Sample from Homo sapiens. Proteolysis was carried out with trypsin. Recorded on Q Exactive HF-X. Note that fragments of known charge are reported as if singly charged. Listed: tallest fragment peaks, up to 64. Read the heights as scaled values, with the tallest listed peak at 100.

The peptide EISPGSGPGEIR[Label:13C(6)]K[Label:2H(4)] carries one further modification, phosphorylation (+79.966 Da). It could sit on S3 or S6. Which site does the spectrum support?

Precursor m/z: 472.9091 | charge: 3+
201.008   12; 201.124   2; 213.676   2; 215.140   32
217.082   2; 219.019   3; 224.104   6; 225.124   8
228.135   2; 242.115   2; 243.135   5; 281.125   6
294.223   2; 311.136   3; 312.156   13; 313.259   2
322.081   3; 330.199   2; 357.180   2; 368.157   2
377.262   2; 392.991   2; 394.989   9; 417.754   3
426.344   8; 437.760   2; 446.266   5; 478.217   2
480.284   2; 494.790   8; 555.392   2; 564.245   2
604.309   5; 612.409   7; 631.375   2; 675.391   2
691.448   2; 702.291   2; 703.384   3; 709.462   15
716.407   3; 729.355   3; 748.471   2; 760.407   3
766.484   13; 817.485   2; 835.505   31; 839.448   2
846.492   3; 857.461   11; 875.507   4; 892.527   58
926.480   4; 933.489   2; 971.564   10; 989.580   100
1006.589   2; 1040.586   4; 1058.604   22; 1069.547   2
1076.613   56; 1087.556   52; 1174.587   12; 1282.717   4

Position of the modification: S6. Written out: EISPGS[Phospho]GPGEIR[Label:13C(6)]K[Label:2H(4)]. It is S6, and not S3, that fits y8+ at 933.489 and y10+ at 1087.556.

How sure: fairly high
Explained peaks: 989.580 y10-H3PO4+, 892.527 y9-H3PO4+, 1076.613 y11-H3PO4+, 1087.556 y10+, 215.140 a2+, 835.505 y8-H3PO4+, 709.462 y6+, 766.484 y7+, 312.156 b3-H2O+, 1174.587 y11+, 426.344 y3+, 225.124 b2-H2O+, 612.409 y5+, 224.104 int(SPG-H2O), 243.135 b2+, 322.081 int(PGS[Phospho]), 201.124 int(IS), 1069.547 y10-H2O+, 313.259 y2+, 242.115 int(SPG), 933.489 y8+, 555.392 y4+, 748.471 y7-H2O+, 691.448 y6-H2O+, 213.676 y3++